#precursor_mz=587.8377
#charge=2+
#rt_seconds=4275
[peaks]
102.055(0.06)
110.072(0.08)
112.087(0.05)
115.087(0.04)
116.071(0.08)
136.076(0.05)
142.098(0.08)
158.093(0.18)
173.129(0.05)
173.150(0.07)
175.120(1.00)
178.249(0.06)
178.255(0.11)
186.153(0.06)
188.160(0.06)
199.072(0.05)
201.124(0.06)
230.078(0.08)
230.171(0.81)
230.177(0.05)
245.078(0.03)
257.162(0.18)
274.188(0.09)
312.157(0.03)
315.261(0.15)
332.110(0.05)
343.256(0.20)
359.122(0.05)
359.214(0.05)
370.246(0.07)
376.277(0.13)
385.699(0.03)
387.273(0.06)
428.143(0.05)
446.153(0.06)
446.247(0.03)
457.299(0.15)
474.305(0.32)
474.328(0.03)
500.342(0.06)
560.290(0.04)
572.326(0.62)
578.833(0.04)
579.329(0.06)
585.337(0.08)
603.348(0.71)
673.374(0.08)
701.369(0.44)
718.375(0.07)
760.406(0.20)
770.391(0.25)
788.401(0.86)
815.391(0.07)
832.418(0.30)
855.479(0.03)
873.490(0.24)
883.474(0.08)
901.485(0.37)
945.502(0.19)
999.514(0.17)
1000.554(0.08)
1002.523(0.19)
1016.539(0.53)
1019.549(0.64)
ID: [+229.1629]-LNDESLVR (high)
Mods: a TMT 6/10/11-plex tag on the N-terminus
Calculated monoisotopic mass: 1173.6556 Da
Error: +4.4 ppm
Share of listed intensity explained: 73%
Bonds covered: 7 of 7
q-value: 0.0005
Source protein: Urocanate reductase (Dhaf_4309, B8FUP4)
Precursor neutral mass: 1173.661 Da
Cleavage: one end was not made by the enzyme
Peaks accounted for: 175.120 is y1; 274.188 is y2; 387.273 is y3; 474.305 is y4; 603.348 is y5; 718.375 is y6; 832.418 is y7; 343.256 is b1; 457.299 is b2; 572.326 is b3; 701.369 is b4; 788.401 is b5; 901.485 is b6; 1000.554 is b7; 158.093 is y1-NH3; 257.162 is y2-NH3; 370.246 is y3-NH3; 585.337 is y5-H2O; 815.391 is y7-NH3; 770.391 is b5-H2O; 883.474 is b6-H2O; 315.261 is a1; 673.374 is a4; 760.406 is a5; 873.490 is a6; 578.833 is precursor-H2O++; 579.329 is precursor-NH3++; 173.129 is internal SL-CO; 201.124 is internal SL; 230.078 is internal ND; 245.078 is internal DE; 332.110 is internal DES; 359.122 is internal NDE; 446.153 is internal NDES; 102.055 is E immonium; 112.087 is R-NH3 immonium; 230.171 is tag ion

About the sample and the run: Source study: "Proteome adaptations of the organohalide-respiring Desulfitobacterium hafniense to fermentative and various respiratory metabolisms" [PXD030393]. Derived from Desulfitobacterium hafniense DCB-2. Sample details: strain: DCB-2; material: cells; extract: OFF-Gel peptide fraction; fraction: 01. Digestion was done with trypsin. Acquired on Orbitrap Fusion Lumos with HCD.